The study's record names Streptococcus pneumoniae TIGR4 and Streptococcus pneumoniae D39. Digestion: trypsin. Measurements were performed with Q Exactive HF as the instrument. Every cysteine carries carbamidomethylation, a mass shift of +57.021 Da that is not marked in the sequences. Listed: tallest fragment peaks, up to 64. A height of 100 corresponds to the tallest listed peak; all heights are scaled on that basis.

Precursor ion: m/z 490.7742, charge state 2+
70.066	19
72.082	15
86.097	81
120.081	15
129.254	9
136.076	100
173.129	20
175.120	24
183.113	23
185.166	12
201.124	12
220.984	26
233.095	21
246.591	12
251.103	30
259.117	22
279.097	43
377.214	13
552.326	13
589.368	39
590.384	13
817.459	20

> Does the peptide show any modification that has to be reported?
None to report.

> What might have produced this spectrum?
YDIVLTTR (prob. 99%)

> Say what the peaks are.
immonium V at 72.082; immonium L/I at 86.097; immonium Y at 136.076; y_1 at 175.120; a_2 at 251.103; b_2 at 279.097; y_3 at 377.214; y_5 at 589.368